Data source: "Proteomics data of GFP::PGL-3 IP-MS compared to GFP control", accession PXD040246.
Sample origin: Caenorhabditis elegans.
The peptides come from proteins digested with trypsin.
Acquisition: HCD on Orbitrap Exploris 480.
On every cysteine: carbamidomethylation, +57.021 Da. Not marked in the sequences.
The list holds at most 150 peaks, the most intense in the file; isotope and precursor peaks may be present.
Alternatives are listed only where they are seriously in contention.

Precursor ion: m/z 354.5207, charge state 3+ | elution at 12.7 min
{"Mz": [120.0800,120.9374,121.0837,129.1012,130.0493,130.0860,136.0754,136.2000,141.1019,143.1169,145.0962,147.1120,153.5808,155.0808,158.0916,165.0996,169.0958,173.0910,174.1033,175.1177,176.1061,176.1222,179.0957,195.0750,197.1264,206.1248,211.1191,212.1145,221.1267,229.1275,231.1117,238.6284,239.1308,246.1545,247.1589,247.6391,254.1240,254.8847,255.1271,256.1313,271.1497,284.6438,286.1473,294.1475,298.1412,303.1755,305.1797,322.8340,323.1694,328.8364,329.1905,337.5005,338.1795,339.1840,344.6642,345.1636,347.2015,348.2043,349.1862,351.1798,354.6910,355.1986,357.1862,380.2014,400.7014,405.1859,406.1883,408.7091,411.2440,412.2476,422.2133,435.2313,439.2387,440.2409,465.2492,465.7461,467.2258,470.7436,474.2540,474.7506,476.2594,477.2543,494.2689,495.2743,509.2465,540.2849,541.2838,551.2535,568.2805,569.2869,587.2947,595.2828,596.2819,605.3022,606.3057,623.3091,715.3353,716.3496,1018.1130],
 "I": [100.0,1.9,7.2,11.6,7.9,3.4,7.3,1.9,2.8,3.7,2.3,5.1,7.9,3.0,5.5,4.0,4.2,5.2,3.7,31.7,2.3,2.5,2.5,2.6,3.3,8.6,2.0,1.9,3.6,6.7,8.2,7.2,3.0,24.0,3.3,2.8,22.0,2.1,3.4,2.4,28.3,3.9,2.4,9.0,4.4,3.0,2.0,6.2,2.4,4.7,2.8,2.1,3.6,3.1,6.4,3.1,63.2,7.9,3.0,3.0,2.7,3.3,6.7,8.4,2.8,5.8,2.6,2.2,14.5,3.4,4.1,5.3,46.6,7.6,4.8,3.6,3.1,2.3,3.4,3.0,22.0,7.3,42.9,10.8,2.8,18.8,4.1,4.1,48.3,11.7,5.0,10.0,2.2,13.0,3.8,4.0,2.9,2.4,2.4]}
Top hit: NRPAEFTAR
Match probability: 99%
Elemental formula: C45H72N16O14
Precursor mass error: -1.1 ppm
Cleavages seen: 7 of 8
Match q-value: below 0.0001
Protein's organism: Caenorhabditis elegans
Measured neutral mass: 1060.540 Da
Order not fixed by the main ion series: P3-A4
Annotation: 120.0800 is imm(F); 347.2015 is y3; 568.2805 is b5; 439.2387 is b4; 494.2689 is y4; 175.1177 is y1; 271.1497 is b2; 246.1545 is y2; 476.2594 is y4-H2O; 254.1240 is b2-NH3; 540.2849 is a5; 411.2440 is a4; 605.3022 is y5-H2O; 569.2869 is b5 isotope; 495.2743 is y4 isotope; 348.2043 is y3 isotope; 440.2409 is b4 isotope; 121.0837 is imm(F) isotope; 229.1275 is y2-NH3; 158.0916 is y1-NH3; 173.0910 is TA internal; 465.2492 is y8-H2O++; 169.0958 is PA internal; 551.2535 is b5-NH3; 422.2133 is b4-NH3; 541.2838 is a5 isotope; 623.3091 is y5; 165.0996 is y3-H2O++; 284.6438 is b5++; 606.3057 is y5-H2O isotope; 174.1033 is y3++; 255.1271 is b2-NH3 isotope; 412.2476 is a4 isotope; 474.2540 is y8++; 247.1589 is y2 isotope; 155.0808 is TA-H2O internal; 141.1019 is PA-CO internal; 329.1905 is y3-H2O; 247.6391 is y4++; 176.1222 is y1 isotope; 145.0962 is TA-CO internal; 211.1191 is b4-H2O++